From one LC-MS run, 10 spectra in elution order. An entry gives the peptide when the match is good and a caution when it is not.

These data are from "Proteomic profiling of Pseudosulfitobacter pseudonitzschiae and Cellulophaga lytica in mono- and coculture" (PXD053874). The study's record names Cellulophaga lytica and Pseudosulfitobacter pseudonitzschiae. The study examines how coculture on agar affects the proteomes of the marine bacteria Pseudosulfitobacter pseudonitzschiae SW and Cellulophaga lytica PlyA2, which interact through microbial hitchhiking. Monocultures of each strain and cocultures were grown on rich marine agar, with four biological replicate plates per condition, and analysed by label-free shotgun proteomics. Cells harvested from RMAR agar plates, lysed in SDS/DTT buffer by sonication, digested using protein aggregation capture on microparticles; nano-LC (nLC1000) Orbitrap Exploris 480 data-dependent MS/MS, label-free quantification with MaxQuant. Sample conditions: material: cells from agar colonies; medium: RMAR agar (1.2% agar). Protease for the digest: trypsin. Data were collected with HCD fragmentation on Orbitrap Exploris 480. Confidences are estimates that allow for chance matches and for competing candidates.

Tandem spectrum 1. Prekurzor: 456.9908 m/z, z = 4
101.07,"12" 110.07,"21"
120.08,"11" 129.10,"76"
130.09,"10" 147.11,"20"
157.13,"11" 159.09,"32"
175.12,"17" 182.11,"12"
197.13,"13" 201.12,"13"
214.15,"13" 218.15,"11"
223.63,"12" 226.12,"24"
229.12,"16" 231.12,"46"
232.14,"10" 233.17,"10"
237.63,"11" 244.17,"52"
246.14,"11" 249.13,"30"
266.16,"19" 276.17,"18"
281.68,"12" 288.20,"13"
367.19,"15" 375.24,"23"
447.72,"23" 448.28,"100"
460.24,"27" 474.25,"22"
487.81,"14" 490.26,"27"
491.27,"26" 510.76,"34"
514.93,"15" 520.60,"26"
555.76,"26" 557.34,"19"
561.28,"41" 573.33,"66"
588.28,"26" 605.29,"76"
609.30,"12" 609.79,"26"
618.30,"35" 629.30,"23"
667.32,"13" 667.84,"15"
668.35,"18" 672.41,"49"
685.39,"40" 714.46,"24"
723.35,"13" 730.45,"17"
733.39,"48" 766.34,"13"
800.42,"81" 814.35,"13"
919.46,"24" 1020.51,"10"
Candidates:
#1 KHPQVNTTWKDDVTR 99%
Calculated mass: 1823.9278 Da
Peak assignments:
- y1, 175.12
- y2, 276.17
- y3, 375.24
- y4, 490.26
- y5, 605.29
- y6, 733.39
- y6++, 367.19
- y7, 919.46
- y7++, 460.24
- y8, 1020.51
- y8++, 510.76
- y9++, 561.28
- y10++, 618.30
- y11++, 667.84
- y13+++, 520.60
- b2, 266.16
- b3++, 182.11
- b4, 491.27
- b4++, 246.14
- b11++, 668.35
- y10-H2O++, 609.30
- y10-NH3++, 609.79
- y12-NH3++, 723.35
- b2-NH3, 249.13
- b4-NH3, 474.25
- b4-NH3++, 237.63
- int VT, 201.12
- int PQ, 226.12
- Q immonium, 101.07
- H immonium, 110.07
- W immonium, 159.09

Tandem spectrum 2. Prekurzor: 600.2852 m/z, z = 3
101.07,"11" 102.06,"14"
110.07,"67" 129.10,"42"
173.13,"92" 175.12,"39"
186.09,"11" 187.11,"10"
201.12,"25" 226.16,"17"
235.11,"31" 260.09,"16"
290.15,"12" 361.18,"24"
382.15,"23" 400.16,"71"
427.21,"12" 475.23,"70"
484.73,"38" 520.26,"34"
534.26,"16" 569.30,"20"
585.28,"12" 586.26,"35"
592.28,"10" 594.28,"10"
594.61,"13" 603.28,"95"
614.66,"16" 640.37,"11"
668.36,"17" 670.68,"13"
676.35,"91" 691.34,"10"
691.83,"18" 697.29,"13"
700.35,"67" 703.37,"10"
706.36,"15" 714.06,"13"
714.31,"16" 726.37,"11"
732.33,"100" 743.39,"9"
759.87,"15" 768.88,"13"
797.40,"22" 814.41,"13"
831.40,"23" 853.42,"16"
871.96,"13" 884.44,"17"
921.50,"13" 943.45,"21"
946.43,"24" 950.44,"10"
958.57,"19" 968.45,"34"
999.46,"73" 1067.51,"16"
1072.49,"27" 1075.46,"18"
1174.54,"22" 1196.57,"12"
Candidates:
#1 DFHPKVEDVEQNADR 99%
Calculated mass: 1797.8282 Da
Peak assignments:
- y1, 175.12
- y2, 290.15
- y3, 361.18
- y4, 475.23
- y5, 603.28
- y6, 732.33
- y7, 831.40
- y8, 946.43
- y9, 1075.46
- y10, 1174.54
- y12++, 700.35
- y13++, 768.88
- b3, 400.16
- b7, 853.42
- b7++, 427.21
- b8, 968.45
- b8++, 484.73
- b9, 1067.51
- b9++, 534.26
- b10, 1196.57
- y5-H2O, 585.28
- y5-NH3, 586.26
- y12-H2O++, 691.34
- y12-NH3++, 691.83
- y13-H2O++, 759.87
- b3-H2O, 382.15
- b8-H2O, 950.44
- a2, 235.11
- prec-H2O+++, 594.28
- prec-NH3+++, 594.61
- int NA, 186.09
- int PK, 226.16
- int PKVED, 569.30
- int PKVEDV, 668.36
- Q immonium, 101.07
- E immonium, 102.06
- H immonium, 110.07

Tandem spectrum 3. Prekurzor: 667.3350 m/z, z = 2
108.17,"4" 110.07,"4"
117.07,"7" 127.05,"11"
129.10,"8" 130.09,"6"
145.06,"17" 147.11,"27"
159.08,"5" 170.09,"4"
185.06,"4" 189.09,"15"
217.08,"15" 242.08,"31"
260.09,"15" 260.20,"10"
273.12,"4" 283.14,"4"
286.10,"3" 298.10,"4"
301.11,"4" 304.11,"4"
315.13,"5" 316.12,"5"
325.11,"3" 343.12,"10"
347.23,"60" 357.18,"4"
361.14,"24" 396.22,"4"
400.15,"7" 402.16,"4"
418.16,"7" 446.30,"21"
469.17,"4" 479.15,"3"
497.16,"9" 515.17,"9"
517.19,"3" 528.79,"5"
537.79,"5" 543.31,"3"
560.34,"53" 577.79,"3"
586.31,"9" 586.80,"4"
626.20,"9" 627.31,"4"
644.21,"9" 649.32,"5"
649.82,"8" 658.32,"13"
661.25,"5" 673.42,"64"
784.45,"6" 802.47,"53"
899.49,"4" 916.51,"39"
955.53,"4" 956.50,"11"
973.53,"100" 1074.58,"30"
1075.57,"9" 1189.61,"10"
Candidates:
#1 GSDTGNEINVSIK 99%
Calculated mass: 1332.6521 Da
Peak assignments:
- y1, 147.11
- y2, 260.20
- y3, 347.23
- y4, 446.30
- y5, 560.34
- y6, 673.42
- y7, 802.47
- y8, 916.51
- y9, 973.53
- y10, 1074.58
- y10++, 537.79
- y11, 1189.61
- b2, 145.06
- b3, 260.09
- b4, 361.14
- b5, 418.16
- b7, 661.25
- y1-H2O, 129.10
- y1-NH3, 130.09
- y7-H2O, 784.45
- y8-NH3, 899.49
- y9-NH3, 956.50
- y10-H2O++, 528.79
- y11-H2O++, 586.31
- b2-H2O, 127.05
- b3-H2O, 242.08
- b4-H2O, 343.12
- b5-H2O, 400.15
- b6-NH3, 515.17
- b7-NH3, 644.21
- a2, 117.07
- prec-H2O++, 658.32
- int TG, 159.08
- int DT-CO, 189.09
- int DT, 217.08
- int TGN, 273.12
- int SDT-H2O, 286.10
- int GNE, 301.11
- int SDT, 304.11
- int NEI, 357.18
- int TGNE, 402.16

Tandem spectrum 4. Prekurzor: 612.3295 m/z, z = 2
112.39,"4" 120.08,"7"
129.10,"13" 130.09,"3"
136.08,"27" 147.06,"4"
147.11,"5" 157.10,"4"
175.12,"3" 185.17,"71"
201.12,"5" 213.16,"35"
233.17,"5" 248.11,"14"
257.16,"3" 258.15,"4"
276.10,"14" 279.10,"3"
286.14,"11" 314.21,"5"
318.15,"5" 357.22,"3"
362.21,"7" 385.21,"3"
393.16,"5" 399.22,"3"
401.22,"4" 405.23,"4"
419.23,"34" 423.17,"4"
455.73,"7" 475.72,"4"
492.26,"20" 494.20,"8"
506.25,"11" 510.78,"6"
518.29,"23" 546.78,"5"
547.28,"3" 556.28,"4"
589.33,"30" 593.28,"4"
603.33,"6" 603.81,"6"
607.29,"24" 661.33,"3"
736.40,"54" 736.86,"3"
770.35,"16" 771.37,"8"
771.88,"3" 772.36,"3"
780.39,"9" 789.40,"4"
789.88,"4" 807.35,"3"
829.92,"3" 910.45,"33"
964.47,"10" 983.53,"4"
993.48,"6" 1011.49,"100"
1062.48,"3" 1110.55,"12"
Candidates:
#1 IVTC[+71.0371]FAVGSQK 90%
Peak assignments:
- y1, 147.11
- y3, 362.21
- y4, 419.23
- y5, 518.29
- y6, 589.33
- y7, 736.40
- y8, 910.45
- y8++, 455.73
- y9, 1011.49
- y9++, 506.25
- y10, 1110.55
- b2, 213.16
- b3, 314.21
- y1-H2O, 129.10
- y1-NH3, 130.09
- y2-H2O, 257.16
- y2-NH3, 258.15
- y4-H2O, 401.22
- y9-H2O, 993.48
- y10-H2O++, 546.78
- y10-NH3++, 547.28
- a2, 185.17
- prec-H2O++, 603.33
- prec-NH3++, 603.81
- int VG, 157.10
- int VT, 201.12
- int TC[+71.0371]-CO, 248.11
- int TC[+71.0371], 276.10
- int C[+71.0371]FA, 393.16
- int TC[+71.0371]F, 423.17
- int TC[+71.0371]FA, 494.20
- F immonium, 120.08

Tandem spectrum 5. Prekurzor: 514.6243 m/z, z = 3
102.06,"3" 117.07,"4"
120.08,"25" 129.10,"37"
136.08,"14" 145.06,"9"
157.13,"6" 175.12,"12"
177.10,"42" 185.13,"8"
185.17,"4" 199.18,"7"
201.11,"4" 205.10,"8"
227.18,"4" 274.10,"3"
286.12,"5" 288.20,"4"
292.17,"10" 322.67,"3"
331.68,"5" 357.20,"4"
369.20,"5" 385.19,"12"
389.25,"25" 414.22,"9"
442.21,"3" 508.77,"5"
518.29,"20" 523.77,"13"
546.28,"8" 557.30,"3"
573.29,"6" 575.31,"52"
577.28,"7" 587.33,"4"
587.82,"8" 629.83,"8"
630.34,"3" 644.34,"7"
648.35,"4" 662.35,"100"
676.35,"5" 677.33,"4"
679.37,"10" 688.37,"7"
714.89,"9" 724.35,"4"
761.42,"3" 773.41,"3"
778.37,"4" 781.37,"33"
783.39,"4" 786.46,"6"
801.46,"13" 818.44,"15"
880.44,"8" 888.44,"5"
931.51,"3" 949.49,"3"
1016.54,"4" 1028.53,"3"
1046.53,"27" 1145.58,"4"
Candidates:
#1 IAVIEKDNIELER 90%
Calculated mass: 1540.8461 Da
Peak assignments:
- y1, 175.12
- y4, 546.28
- y6, 773.41
- y7, 888.44
- y8, 1016.54
- y8++, 508.77
- y9, 1145.58
- y9++, 573.29
- y10++, 629.83
- y11++, 679.37
- y12++, 714.89
- b2, 185.13
- a2, 157.13
- E immonium, 102.06
Likely co-fragmented peptide: GFYKPMGVSGETLR, charge 3, m/z 514.60; its peaks: b2 205.10, y2 288.20, y3 389.25, y4 518.29, y5 575.31, y6 662.35, b6 724.35, y7 761.42, b7 781.37, y8 818.44, y10 1046.53

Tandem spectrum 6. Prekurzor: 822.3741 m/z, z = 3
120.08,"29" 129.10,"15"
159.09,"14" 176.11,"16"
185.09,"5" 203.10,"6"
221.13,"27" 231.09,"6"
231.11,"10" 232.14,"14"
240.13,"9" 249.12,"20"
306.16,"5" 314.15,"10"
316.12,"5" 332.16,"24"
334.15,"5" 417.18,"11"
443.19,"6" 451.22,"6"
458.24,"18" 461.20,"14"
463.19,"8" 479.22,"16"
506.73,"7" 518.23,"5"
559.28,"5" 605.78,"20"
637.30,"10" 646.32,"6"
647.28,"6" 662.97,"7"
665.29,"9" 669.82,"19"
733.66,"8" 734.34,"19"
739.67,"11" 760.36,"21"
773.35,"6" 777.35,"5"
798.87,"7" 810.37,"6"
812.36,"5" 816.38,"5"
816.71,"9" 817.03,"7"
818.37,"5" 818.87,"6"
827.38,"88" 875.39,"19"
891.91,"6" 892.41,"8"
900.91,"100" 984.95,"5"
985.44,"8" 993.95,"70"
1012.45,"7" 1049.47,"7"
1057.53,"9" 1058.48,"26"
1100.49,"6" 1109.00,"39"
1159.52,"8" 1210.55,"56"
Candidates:
#1 FTTEWFGEEKPTHDNSTPEGR 99%
Calculated mass: 2464.0931 Da
Peak assignments:
- y2, 232.14
- y4, 458.24
- y5, 559.28
- y6, 646.32
- y7, 760.36
- y8, 875.39
- y9, 1012.45
- y9++, 506.73
- y11, 1210.55
- y11++, 605.78
- y12++, 669.82
- y13++, 734.34
- y14++, 798.87
- y15++, 827.38
- y16++, 900.91
- y17++, 993.95
- y18++, 1058.48
- y19++, 1109.00
- y19+++, 739.67
- y20++, 1159.52
- y20+++, 773.35
- b2, 249.12
- b4, 479.22
- b5, 665.29
- b6, 812.36
- y15-H2O++, 818.37
- y15-NH3++, 818.87
- y16-H2O++, 891.91
- y16-NH3++, 892.41
- y17-H2O++, 984.95
- y17-NH3++, 985.44
- y18-H2O++, 1049.47
- y19-NH3++, 1100.49
- b2-H2O, 231.11
- b3-H2O, 332.16
- b4-H2O, 461.20
- b5-H2O, 647.28
- a2, 221.13
- a4, 451.22
- a5, 637.30
- prec-H2O+++, 816.38
- int TT-H2O, 185.09
- int TT, 203.10
- int TEW, 417.18
- int FGEE, 463.19
- int TTEW, 518.23
- F immonium, 120.08
- W immonium, 159.09
- prec-H2O+++ M+1, 816.71

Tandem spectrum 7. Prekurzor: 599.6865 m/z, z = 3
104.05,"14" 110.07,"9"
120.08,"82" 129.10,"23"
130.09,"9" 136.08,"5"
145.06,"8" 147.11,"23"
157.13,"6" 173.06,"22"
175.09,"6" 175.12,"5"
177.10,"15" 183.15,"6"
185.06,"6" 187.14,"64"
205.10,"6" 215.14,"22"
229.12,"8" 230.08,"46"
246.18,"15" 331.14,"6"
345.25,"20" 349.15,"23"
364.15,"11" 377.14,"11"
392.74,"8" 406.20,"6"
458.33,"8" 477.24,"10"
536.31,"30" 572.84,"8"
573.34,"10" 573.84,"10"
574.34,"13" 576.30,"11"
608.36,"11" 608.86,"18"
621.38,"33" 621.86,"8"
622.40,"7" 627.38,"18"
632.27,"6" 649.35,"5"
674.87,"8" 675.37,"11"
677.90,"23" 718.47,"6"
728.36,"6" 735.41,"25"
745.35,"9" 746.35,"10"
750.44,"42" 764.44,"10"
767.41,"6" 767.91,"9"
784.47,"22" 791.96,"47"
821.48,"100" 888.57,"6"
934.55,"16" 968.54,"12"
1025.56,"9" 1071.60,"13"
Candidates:
#1 TIIDLGIHGLHPELIR 98%
Calculated mass: 1796.0309 Da
Peak assignments:
- y1, 175.12
- y5, 627.38
- y6, 764.44
- y8, 934.55
- y9, 1071.60
- y9++, 536.31
- y12++, 677.90
- y13++, 735.41
- y14++, 791.96
- b2, 215.14
- a2, 187.14
- H immonium, 110.07

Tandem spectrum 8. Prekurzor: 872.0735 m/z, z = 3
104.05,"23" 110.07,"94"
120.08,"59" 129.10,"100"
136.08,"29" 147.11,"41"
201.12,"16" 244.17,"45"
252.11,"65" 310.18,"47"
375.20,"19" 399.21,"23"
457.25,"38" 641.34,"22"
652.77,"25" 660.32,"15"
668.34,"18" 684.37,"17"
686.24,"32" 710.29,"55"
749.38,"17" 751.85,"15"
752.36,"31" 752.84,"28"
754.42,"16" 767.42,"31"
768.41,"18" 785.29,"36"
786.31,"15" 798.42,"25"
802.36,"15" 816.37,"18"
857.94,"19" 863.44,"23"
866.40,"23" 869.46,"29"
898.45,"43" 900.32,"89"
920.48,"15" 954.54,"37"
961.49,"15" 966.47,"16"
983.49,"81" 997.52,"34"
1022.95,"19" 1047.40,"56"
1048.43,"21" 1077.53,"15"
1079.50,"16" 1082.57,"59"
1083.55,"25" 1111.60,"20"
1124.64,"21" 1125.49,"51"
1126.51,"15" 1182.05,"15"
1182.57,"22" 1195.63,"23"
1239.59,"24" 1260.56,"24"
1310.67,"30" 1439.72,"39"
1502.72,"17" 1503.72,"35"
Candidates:
#1 HNC[+71.0371]MEVDFKEDLVNANNLFYK 90%
Peak assignments:
- y1, 147.11
- y2, 310.18
- y3, 457.25
- y5, 684.37
- y6, 798.42
- y7, 869.46
- y8, 983.49
- y9, 1082.57
- y10, 1195.63
- y11, 1310.67
- y12, 1439.72
- y14++, 857.94
- y19++, 1182.05
- b2, 252.11
- b5, 686.24
- b6, 785.29
- b7, 900.32
- b8, 1047.40
- b10++, 652.77
- b11++, 710.29
- b13++, 816.37
- b17++, 1022.95
- b18++, 1079.50
- y1-H2O, 129.10
- y8-NH3, 966.47
- prec-NH3+++, 866.40
- int NLF, 375.20
- M immonium, 104.05
- H immonium, 110.07
- F immonium, 120.08
- Y immonium, 136.08

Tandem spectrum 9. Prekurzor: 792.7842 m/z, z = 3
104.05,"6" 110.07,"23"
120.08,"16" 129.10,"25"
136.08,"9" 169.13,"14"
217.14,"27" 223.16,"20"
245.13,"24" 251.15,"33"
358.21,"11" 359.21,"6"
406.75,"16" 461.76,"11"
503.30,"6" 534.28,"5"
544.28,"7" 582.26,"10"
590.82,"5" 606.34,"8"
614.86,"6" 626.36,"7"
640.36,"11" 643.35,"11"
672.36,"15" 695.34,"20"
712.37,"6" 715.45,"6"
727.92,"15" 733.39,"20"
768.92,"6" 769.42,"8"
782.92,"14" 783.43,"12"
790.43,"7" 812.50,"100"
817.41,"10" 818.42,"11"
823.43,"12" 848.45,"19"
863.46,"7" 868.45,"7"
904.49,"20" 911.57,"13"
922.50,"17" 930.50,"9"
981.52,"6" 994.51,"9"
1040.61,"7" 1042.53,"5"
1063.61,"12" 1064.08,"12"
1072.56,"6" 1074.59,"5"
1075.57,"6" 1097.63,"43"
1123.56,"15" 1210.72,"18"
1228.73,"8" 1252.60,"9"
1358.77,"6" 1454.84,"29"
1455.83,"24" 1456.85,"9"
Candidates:
#1 HLSEDLKVPFLGEVPLVQSIR 99%
Calculated mass: 2375.3213 Da
Peak assignments:
- y4, 503.30
- y6, 715.45
- y7, 812.50
- y7++, 406.75
- y8, 911.57
- y9, 1040.61
- y10, 1097.63
- y11, 1210.72
- y13, 1454.84
- y13++, 727.92
- y19++, 1063.61
- b2, 251.15
- b5, 582.26
- b6, 695.34
- b7, 823.43
- b8, 922.50
- b8++, 461.76
- b11++, 640.36
- b13++, 733.39
- b14++, 782.92
- y3-NH3, 358.21
- b8-H2O, 904.49
- a2, 223.16
- int PF-CO, 217.14
- int PF, 245.13
- int PFLGE, 544.28
- int PFLGEV, 643.35
- H immonium, 110.07
- F immonium, 120.08

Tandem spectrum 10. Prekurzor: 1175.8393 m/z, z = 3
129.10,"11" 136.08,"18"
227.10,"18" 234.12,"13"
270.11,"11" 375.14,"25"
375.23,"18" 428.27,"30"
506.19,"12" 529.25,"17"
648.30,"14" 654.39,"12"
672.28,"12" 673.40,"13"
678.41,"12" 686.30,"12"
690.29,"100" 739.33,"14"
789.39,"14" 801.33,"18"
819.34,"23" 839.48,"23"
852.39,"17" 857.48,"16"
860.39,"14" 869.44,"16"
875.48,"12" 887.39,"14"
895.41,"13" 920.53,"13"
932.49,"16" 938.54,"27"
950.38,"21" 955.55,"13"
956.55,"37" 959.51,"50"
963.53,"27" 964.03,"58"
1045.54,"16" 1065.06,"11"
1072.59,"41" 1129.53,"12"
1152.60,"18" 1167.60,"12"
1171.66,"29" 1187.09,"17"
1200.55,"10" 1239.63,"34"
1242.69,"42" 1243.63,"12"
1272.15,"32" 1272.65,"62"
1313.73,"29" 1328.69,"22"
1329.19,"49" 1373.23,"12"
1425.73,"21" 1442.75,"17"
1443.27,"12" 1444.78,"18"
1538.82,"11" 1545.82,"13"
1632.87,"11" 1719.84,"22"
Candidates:
#1 QLM(ox)DHPDYLAGNYTTAFMEDFVMEPSKDDE 55%
Peak assignments:
- y6, 690.29
- y7, 819.34
- y8, 950.38
- b12++, 686.30
- y6-H2O, 672.28
- y7-H2O, 801.33
- Y immonium, 136.08